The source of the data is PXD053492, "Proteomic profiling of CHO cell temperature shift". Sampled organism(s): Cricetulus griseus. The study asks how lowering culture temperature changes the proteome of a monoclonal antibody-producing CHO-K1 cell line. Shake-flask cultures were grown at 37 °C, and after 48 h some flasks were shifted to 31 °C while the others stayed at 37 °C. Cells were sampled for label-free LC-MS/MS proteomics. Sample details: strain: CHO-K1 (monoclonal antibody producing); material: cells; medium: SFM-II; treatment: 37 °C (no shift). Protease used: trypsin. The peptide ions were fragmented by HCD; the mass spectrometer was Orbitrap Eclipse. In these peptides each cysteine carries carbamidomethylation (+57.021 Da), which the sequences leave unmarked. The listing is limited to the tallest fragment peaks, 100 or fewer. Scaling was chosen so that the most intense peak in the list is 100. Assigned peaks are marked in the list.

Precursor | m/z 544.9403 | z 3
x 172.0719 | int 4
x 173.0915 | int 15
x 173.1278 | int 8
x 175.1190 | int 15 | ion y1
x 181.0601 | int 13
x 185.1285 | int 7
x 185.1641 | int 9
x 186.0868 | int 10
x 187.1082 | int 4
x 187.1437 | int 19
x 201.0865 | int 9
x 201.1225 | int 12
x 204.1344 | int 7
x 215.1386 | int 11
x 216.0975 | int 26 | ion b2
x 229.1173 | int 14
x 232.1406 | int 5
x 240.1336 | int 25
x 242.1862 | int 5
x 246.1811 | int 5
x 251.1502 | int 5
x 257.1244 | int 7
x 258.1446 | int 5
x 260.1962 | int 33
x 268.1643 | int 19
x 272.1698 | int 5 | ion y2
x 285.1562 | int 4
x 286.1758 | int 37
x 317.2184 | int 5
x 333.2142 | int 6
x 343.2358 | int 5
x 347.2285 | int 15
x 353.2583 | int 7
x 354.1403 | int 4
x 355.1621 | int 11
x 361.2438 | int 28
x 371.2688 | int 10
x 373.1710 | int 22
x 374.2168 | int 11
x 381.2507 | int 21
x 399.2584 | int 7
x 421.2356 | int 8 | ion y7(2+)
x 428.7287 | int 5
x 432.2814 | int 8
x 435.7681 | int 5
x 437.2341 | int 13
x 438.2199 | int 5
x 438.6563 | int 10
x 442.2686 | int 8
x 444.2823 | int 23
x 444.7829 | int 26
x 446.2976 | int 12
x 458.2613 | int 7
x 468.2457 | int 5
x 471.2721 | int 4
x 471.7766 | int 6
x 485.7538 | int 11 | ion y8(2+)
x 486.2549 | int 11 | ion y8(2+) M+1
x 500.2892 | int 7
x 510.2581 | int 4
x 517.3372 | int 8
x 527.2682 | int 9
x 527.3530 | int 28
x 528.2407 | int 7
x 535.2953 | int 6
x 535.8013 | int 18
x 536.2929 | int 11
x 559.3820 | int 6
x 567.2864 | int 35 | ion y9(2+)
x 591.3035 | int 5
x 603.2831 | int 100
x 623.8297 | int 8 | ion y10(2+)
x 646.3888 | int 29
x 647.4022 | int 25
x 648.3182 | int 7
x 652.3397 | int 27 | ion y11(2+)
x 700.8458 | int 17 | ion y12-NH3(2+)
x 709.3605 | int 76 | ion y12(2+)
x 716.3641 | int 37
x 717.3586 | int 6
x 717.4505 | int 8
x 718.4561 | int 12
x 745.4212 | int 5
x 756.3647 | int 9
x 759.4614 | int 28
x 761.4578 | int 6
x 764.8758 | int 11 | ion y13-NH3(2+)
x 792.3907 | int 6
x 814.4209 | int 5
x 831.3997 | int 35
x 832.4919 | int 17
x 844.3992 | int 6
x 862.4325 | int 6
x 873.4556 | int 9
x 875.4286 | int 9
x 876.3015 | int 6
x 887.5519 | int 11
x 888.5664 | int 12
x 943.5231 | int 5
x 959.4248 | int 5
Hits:
* SQNGLYEIENGRPR: almost certain
Modified residues: none; Chemical formula: C68H109N23O24; Theoretical neutral mass: 1631.8016 Da; Precursor error: -1.5 ppm; Bond coverage: 8 of 13; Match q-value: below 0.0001; Neutral mass: 1631.799 Da